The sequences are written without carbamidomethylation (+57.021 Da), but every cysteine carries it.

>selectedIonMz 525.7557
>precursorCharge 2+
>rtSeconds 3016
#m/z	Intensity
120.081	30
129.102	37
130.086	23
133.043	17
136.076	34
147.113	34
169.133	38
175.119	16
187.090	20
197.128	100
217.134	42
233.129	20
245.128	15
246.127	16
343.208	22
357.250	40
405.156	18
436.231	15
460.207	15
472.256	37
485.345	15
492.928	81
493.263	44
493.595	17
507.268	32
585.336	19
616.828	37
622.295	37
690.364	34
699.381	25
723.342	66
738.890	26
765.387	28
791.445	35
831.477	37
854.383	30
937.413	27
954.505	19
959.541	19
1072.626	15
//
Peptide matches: {"(+26)-LGMTDAFGGR": "more likely than not, 70%"}
Neutral mass: 1049.497 Da
Annotated peaks: 175.119 is y1, 436.231 is y4, 507.268 is y5, 622.295 is y6, 723.342 is y7, 854.383 is y8, 197.128 is b2, 169.133 is a2, 120.081 is immonium F

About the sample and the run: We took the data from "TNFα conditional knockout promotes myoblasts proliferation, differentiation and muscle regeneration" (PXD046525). The sample under study is from Mus musculus. Recorded for this sample: material: primary myoblasts; genotype: floxed control (Tnf flox); time: 2 days differentiation; extract: cytoplasmic protein fraction. The digest was prepared with trypsin. Instrument: Orbitrap Exploris 480; fragmentation: HCD.